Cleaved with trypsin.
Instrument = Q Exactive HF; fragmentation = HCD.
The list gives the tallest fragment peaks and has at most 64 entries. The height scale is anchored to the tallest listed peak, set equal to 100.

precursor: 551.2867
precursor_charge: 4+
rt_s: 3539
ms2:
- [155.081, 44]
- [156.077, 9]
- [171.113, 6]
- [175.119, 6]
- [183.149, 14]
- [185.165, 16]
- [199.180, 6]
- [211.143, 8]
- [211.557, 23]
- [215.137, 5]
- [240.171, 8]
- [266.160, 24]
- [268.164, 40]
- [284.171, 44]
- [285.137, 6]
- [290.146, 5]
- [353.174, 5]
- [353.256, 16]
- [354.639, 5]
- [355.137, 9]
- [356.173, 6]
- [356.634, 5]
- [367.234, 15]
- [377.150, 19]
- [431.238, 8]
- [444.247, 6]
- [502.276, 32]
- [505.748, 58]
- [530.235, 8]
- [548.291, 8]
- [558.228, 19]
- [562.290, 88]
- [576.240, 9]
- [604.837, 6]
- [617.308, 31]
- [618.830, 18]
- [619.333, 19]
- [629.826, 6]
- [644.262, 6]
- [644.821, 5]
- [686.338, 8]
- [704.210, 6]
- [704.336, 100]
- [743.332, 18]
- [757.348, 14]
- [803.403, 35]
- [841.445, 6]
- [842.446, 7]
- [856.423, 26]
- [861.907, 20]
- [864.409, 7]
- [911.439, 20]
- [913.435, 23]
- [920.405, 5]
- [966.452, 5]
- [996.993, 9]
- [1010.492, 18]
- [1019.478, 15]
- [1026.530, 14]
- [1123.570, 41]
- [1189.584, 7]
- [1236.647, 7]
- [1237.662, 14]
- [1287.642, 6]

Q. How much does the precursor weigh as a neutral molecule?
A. Applying (m/z − 1.00728) × 4 yields 2201.118 Da.

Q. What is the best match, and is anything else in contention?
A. LPGIVAEGRDDLYVSDAFHK
Assignment confidence: firm
Other candidates: -

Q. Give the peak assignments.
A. 284.17 = y2; 431.24 = y3; 502.28 = y4; 617.31 = y5; 704.34 = y6; 803.40 = y7; 966.45 = y8; 861.91 = y15(2+); 911.44 = y16(2+); 211.14 = b2; 268.16 = b3; 1123.57 = b11; 562.29 = b11(2+); 1236.65 = b12; 618.83 = b12(2+); 266.16 = y2-18; 183.15 = a2; 240.17 = a3; 155.08 = internal-PG; 171.11 = internal-GI; 356.17 = internal-AFH; 367.23 = internal-PGIV; 619.33 = b12(2+)+i

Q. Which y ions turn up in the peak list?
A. y2, y3, y4, y5, y6, y7, y8, y15 and y16.

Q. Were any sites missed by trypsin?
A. The count is 1, after R9.

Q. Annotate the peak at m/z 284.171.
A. m/z 284.171 is labelled y2, which refers to the last 2 residues (HK), charge 1+.

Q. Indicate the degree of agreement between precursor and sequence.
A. We calculate m/z 551.2852, so the error is +2.7 ppm.